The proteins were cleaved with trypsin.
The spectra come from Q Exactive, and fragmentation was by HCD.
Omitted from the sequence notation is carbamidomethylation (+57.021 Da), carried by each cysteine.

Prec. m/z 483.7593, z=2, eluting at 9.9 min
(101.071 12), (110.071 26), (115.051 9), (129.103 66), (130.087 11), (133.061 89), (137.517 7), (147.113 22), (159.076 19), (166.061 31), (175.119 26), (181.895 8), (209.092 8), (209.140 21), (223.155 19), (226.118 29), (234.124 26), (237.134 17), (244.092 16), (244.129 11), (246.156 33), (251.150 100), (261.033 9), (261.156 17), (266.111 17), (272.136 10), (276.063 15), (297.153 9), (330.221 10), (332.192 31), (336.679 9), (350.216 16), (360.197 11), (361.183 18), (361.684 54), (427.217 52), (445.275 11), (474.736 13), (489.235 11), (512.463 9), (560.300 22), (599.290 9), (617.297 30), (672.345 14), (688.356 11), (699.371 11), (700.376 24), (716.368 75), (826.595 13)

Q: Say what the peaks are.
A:
mz,ion
101.071,imm(Q)
110.071,imm(H)
175.119,y(1)+
223.155,a(2)+
246.156,y(2)+
251.150,b(2)+
350.216,b(3)+
361.183,b(6)++
427.217,y(7)++
489.235,y(4)+
599.290,y(5)-H2O+
617.297,y(5)+
716.368,y(6)+

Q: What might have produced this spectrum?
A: LHVQNEAR
Reliability: 0.99

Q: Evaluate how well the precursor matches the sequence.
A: Against the calculated m/z of 483.7594, the error is -0.2 ppm.

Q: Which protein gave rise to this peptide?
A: Sulfhydryl oxidase (LOC106584316, A0A1S3PBL0), residues 259 to 266.

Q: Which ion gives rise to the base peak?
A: That peak, m/z 251.150, is b(2)+: the first 2 residues (LH), charge 1+.